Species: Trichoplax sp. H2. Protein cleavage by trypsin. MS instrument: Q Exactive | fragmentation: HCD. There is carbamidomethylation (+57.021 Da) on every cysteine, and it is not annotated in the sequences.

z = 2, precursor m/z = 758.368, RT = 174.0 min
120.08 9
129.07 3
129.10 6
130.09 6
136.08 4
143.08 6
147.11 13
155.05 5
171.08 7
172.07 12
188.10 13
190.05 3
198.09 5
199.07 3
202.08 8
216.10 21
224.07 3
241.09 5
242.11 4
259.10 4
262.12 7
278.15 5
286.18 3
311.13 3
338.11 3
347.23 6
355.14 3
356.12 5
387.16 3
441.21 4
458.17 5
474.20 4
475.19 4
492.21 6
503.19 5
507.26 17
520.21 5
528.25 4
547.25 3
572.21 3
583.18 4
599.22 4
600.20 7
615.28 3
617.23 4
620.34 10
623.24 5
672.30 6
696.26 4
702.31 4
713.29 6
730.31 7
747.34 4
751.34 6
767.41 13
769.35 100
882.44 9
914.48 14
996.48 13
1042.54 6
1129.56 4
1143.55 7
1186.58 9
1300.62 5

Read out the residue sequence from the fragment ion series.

In neutral form, the 2+ precursor at m/z 758.368 has a mass of 1514.721 Da.

Reading the y ions from the C-terminus, with water plus a proton (19.018) as the start:
y1 147.11: +128.09 = K
y3 347.23: +200.12 = tentatively L/I + S, or T + V, order unknown
y4 507.26: +160.03 = C(+57.02)
y5 620.34: +113.08 = L/I
y6 767.41: +147.07 = F
y7 914.48: +147.07 = F
y8 1042.54: +128.06 = Q
y9 1129.56: +87.02 = S
y10 1186.58: +57.02 = G
y11 1300.62: +114.04 = N
Spacing between the final y ion and MH+: 215.11 = tentatively K + S, or N + T, or Q + S, order unknown

b series, N-terminal residue first, counted from a proton (1.007):
b2 216.10: +215.09 = tentatively N + T, or Q + S, order unknown
b4 387.16: +171.06 = tentatively G + N, order unknown
b5 474.20: +87.04 = S

These steps get as far as [gap 215.09]NGSQFFLC[gap 200.12]K, leaving the gaps open. L stands for leucine or isoleucine, which have the same mass.

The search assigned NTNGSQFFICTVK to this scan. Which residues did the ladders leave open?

215.09 Da is NT, whose residues add up to 215.091.
200.12 Da is TV, whose residues add up to 200.116.
The peptide's calculated mass is 1514.719 Da.

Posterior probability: 99%
What each peak is:
* 147.11 = y1 +K
* 347.23 = y3 +TV
* 507.26 = y4 +C
* 620.34 = y5 +I
* 767.41 = y6 +F
* 914.48 = y7 +F
* 1042.54 = y8 +Q
* 1129.56 = y9 +S
* 1186.58 = y10 +G
* 1300.62 = y11 +N
* 216.10 = b2 +NT
* 387.16 = b4 +NG
* 474.20 = b5 +S
* 129.10 = y1-H2O
* 130.09 = y1-NH3
* 198.09 = b2-H2O
* 199.07 = b2-NH3
* 188.10 = a2
* 120.08 = Imm-F
Likely interfering peptide: GNSNFNIPGSSYMK [z=2] - b2 172.07, b3 259.10, y2 278.15, y3 441.21, b5 520.21, y4 528.25, y5 615.28, y6 672.30, b7 747.34, y7 769.35, y8 882.44, y9 996.48, y10 1143.55